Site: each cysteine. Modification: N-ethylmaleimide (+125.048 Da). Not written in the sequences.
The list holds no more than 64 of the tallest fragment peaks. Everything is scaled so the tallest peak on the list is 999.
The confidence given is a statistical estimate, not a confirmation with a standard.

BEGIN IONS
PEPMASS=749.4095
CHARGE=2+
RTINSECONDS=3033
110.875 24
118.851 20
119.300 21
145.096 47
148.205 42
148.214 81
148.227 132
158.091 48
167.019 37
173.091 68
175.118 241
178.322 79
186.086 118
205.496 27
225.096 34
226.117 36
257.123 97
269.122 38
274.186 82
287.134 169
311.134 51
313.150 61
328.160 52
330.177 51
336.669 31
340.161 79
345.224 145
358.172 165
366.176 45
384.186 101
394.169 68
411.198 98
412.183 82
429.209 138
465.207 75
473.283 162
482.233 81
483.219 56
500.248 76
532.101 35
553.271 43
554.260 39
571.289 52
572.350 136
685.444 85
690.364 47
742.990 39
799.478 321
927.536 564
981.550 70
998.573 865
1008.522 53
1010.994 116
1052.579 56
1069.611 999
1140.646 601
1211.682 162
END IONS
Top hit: TANAAAAQNLVQAVR (confidence 99%)
Error: -1.0 ppm
Matched intensity: 81%
Measured neutral mass: 1496.804 Da
Peak annotations: y10 at 1069.61; y9 at 998.57; y11 at 1140.65; y8 at 927.54; y7 at 799.48; y1 at 175.12; b3 at 287.13; b4 at 358.17; y12 at 1211.68; y4 at 473.28; y3 at 345.22; b5 at 429.21; y5 at 572.35; int(AN) at 186.09; b5-H2O at 411.20; int(ANA) at 257.12; y2 at 274.19; b5-NH3 at 412.18; b6-H2O at 482.23; b4-H2O at 340.16; b6 at 500.25; y9-NH3 at 981.55; b2 at 173.09; y10-NH3 at 1052.58; b6-NH3 at 483.22; int(ANAA) at 328.16; a4 at 330.18; y1-NH3 at 158.09; a2 at 145.10; b7-H2O at 553.27; b7-NH3 at 554.26; b3-H2O at 269.12

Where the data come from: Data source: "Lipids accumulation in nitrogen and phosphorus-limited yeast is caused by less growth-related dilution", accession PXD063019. Organisms in this study: Yarrowia lipolytica and Rhodotorula toruloides. Sample details: strain: IFO0880; material: cells; method: label-free data-dependent acquisition, Orbitrap Fusion Lumos. Digestion was done with trypsin. Ion dissociation was performed by HCD.